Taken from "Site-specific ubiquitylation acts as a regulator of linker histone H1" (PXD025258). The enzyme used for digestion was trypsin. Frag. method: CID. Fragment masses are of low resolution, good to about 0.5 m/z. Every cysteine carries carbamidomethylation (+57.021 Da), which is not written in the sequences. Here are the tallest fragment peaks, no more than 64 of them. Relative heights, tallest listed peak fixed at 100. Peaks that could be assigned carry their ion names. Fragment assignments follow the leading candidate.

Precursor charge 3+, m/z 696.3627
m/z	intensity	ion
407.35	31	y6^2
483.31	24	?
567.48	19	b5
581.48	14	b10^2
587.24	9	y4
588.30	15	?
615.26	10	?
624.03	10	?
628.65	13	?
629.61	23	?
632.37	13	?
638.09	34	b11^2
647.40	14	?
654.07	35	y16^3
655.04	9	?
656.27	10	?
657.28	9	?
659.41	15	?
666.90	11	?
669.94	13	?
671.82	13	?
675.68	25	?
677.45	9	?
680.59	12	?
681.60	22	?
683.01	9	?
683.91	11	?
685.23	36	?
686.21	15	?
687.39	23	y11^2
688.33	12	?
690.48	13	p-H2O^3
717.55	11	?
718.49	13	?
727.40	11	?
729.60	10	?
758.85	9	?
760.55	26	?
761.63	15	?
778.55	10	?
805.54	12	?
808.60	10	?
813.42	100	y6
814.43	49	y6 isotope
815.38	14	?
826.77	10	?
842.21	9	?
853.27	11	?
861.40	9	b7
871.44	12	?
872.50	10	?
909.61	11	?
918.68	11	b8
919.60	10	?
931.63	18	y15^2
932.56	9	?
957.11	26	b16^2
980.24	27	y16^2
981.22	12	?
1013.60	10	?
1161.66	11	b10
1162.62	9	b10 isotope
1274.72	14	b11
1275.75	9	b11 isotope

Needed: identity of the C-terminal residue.
R, arginine.

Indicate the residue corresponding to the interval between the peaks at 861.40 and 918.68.
The spacing comes out at 57.28. That corresponds to glycine (G), residue mass 57.02.

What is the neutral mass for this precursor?
Take the m/z, subtract 1.00728, multiply what remains by 3, and you get 2086.066 Da.

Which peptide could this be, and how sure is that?
* KPEIVFFGENLPEQFHR: 0.99

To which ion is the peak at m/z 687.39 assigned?
You are looking at y11^2 at m/z 687.39, which corresponds to the last 11 residues (FGENLPEQFHR), charge 2+.